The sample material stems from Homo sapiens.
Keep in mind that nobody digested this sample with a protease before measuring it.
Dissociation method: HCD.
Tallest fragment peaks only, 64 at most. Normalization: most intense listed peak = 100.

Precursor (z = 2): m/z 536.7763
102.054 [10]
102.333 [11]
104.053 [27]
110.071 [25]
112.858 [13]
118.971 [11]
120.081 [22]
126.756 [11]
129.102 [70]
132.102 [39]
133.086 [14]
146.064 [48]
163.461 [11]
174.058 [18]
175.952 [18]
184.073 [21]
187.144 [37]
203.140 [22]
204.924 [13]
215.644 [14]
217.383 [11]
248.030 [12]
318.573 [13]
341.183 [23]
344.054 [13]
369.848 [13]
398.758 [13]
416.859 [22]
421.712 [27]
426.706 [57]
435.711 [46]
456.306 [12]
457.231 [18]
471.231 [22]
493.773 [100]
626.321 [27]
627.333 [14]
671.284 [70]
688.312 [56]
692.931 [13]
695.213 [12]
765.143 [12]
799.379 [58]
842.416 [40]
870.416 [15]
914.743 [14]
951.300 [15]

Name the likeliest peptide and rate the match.
  [Acetyl]-MERPDKAAL, 98%

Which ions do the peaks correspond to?
ion	m/z
imm E	102.05
imm M	104.05
y1	132.10
a1	146.06
b1	174.06
y2	203.14
PDK internal	341.18
b7-18^2+	426.71
b7^2+	435.71
b8^2+	471.23
b5	671.28
b6	799.38
a7	842.42
b7	870.42

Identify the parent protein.
Vacuolar ATPase assembly integral membrane protein VMA21 (VMA21, Q3ZAQ7), residues 1 to 9.

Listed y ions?
y1 and y2.

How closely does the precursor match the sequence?
Error in ppm: -0.2 (calculated m/z 536.7764).

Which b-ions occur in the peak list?
b1, b5, b6, b7 and b8.